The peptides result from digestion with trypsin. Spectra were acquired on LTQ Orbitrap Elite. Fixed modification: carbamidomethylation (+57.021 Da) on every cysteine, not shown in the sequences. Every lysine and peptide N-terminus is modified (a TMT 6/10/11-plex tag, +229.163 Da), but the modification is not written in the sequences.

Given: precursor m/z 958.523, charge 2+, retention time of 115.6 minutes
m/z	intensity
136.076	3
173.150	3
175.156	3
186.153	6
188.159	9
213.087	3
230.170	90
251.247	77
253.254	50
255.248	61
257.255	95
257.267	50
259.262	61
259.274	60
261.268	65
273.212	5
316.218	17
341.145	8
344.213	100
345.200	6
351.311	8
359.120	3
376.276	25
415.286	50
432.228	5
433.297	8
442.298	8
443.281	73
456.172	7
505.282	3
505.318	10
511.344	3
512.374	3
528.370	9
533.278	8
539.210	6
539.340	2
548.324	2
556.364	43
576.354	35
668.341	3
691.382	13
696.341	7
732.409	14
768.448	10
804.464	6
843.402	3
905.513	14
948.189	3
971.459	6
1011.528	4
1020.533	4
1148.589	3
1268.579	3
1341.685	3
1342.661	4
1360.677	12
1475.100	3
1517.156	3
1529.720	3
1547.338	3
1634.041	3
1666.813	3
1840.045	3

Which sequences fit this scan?
NVLPDQDTLDAEK
Confidence in the match: 99%

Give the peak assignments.
230.170 [whole tag] | 316.218 [a1] | 341.145 [internal PDQ] | 344.213 [b1] | 359.120 [internal DQD] | 376.276 [y1] | 415.286 [a2] | 443.281 [b2] | 456.172 [internal PDQD] | 505.318 [y2] | 528.370 [a3] | 539.340 [b3-NH3] | 556.364 [b3] | 576.354 [y3] | 691.382 [y4] | 768.448 [b5] | 804.464 [y5] | 905.513 [y6] | 1011.528 [b7] | 1020.533 [y7] | 1148.589 [y8] | 1342.661 [y10-H2O] | 1360.677 [y10]